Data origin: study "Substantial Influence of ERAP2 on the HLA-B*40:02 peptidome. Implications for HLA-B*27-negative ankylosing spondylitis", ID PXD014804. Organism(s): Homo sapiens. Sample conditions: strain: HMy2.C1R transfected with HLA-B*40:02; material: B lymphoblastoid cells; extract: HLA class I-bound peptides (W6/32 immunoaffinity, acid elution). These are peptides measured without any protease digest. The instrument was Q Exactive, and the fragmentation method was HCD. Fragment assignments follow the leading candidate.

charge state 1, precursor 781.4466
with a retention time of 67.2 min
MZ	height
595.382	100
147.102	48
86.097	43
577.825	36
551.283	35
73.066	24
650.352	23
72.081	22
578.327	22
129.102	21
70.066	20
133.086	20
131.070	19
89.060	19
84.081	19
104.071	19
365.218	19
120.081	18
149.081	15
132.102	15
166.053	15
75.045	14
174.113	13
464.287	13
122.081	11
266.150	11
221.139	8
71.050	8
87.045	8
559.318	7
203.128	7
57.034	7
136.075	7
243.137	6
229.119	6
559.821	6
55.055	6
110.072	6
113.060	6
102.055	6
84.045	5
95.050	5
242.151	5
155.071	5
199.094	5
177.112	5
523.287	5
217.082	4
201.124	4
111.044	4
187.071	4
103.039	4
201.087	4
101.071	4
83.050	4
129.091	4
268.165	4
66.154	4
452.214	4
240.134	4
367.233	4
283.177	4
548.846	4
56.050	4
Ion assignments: imm. P = 70.066, imm. V = 72.081, imm. E-H2O = 84.045, imm. L/I = 86.097, imm. E = 102.055, y1 = 132.102, b2 = 187.071, int(PPA) = 266.150, int(PAV) = 268.165, int(PPAV) = 365.218, int(PAVV) = 367.233, b5 = 452.214, int(PPAVV) = 464.287, a6 = 523.287, b6 = 551.283, y6 = 595.382, b7 = 650.352
Proposed sequence: GEPPAVVL
Estimated confidence: fairly high, 95%
Alternative assignments: none close
Modified residues: none | Theoretical neutral mass: 780.4382 Da | Bond coverage: 4 of 7 | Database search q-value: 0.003 | Protein: Ribonucleoprotein PTB-binding 2 (RAVER2, Q9HCJ3) | Protein's organism: Homo sapiens | Order not shown by the fragments: G1-E2, P3-A5